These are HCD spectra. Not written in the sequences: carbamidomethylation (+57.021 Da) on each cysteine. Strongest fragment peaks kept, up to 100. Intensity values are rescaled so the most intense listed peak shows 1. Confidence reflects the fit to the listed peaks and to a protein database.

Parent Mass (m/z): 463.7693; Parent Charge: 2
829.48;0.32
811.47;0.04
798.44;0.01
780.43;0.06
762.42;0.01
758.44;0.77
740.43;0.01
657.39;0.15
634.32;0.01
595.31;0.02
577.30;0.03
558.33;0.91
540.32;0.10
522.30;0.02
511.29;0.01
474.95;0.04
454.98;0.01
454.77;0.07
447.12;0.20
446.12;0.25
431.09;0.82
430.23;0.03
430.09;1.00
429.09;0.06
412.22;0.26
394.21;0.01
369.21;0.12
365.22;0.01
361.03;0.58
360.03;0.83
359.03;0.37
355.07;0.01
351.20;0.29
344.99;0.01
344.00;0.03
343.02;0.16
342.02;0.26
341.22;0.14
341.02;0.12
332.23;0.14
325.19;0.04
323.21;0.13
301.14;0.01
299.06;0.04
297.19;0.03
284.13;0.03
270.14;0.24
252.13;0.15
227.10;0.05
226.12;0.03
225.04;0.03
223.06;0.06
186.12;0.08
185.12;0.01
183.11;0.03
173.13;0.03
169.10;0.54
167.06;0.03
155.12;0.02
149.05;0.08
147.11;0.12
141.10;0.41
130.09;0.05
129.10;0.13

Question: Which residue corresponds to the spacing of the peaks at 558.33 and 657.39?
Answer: The observed gap, 99.06, agrees with the residue mass of valine (V), 99.07.

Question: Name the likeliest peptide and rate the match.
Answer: PATVPEGKK - confident

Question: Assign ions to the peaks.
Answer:
  129.10 y1-H2O
  130.09 y1-NH3
  141.10 a2
  147.11 y1
  169.10 b2
  186.12 int(GK)
  227.10 int(PE)
  252.13 b3-H2O
  270.14 b3
  284.13 int(PEG)
  332.23 y3
  341.22 a4
  351.20 b4-H2O
  369.21 b4
  412.22 int(PEGK)
  454.77 prec-H2O(2+)
  540.32 y5-H2O
  558.33 y5
  577.30 b6-H2O
  595.31 b6
  634.32 b7-H2O
  657.39 y6
  740.43 y7-H2O
  758.44 y7
  762.42 b8-H2O
  780.43 b8
  811.47 y8-H2O
  829.48 y8

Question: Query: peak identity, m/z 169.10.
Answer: At m/z 169.10: b2, corresponding to the first 2 residues (PA), charge 1+.

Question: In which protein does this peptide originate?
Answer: Beta,beta-carotene 15,15'-dioxygenase (BCO1, Q9HAY6), residues 202 to 210.